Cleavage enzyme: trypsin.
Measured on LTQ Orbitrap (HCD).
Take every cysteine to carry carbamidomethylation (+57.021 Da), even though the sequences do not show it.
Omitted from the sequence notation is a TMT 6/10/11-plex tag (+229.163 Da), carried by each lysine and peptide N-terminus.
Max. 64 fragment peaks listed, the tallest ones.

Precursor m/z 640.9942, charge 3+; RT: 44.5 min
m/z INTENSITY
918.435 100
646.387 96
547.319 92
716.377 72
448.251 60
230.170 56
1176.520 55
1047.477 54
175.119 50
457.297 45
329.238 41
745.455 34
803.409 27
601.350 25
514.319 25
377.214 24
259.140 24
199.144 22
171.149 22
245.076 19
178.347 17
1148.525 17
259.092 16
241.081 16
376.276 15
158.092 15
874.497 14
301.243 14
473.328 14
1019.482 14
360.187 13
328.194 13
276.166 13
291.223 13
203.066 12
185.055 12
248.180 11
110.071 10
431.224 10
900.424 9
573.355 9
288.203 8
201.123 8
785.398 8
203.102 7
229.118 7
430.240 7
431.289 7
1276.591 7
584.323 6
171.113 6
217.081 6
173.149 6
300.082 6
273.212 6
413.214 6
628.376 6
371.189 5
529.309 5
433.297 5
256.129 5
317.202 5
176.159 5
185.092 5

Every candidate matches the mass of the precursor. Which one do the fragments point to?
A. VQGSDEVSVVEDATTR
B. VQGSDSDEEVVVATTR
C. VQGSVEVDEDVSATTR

Option: B; peptide: VQGSDSDEEVVVATTR. b and y ions that find a matching peak: 9 for A, 17 for B and 8 for C.

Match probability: 0.99
Fragment assignments:
175.119,y1 +R
276.166,y2 +T
377.214,y3 +T
448.251,y4 +A
547.319,y5 +V
646.387,y6 +V
745.455,y7 +V
874.497,y8 +E
329.238,b1 +V
457.297,b2 +Q
514.319,b3 +G
601.350,b4 +S
716.377,b5 +D
803.409,b6 +S
918.435,b7 +D
1047.477,b8 +E
1176.520,b9 +E
158.092,y1-NH3
259.140,y2-NH3
360.187,y3-NH3
430.240,y4-H2O
431.224,y4-NH3
529.309,y5-H2O
628.376,y6-H2O
584.323,b4-NH3
785.398,b6-H2O
900.424,b7-H2O
301.243,a1
573.355,a4
1019.482,a8
1148.525,a9
171.113,internal VA
171.149,internal VV-CO
185.055,internal SD-H2O
185.092,internal TT-H2O
199.144,internal VV
201.123,internal EV-CO
203.066,internal SD
203.102,internal TT
217.081,internal DE-CO
229.118,internal EV
241.081,internal EE-H2O
245.076,internal DE
259.092,internal EE
230.170,whole tag